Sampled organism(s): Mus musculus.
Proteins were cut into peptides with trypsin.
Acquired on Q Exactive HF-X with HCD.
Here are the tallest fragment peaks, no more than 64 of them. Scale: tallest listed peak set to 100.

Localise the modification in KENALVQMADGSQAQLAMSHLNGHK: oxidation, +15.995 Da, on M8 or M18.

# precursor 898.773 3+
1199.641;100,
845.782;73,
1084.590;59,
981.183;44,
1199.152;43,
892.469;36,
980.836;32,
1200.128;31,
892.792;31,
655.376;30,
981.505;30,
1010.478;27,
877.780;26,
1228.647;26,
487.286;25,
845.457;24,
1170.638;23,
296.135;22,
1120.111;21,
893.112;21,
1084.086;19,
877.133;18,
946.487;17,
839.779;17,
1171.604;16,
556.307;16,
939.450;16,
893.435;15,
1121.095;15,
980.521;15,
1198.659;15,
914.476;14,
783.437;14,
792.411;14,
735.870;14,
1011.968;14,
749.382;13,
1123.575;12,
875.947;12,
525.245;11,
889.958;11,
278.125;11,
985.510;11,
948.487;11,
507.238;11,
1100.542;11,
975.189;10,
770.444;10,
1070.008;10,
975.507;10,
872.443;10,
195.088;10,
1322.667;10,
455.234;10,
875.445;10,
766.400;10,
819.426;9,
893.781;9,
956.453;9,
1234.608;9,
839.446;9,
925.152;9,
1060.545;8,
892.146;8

For b8 at 914.476, y8 at 939.450 and y9 at 1010.478, M18 gives a match and placement on M8 gives none. M18 is the site: KENALVQMADGSQAQLAM[Oxidation]SHLNGHK.

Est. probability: 99%
Peak identities: y4 (455.234), b5 (556.307), b6 (655.376), b7-NH3 (766.400), b7 (783.437), y7 (792.411), y8-CH4SO (875.445), prec-NH3+++ (893.112), b8 (914.476), y8 (939.450), y9-CH4SO (946.487), y18++ (956.453), b9 (985.510), y9 (1010.478), y19-NH3++ (1011.968), y20++ (1070.008), b10 (1100.542), y10 (1123.575), y11-NH3 (1234.608), y12 (1322.667)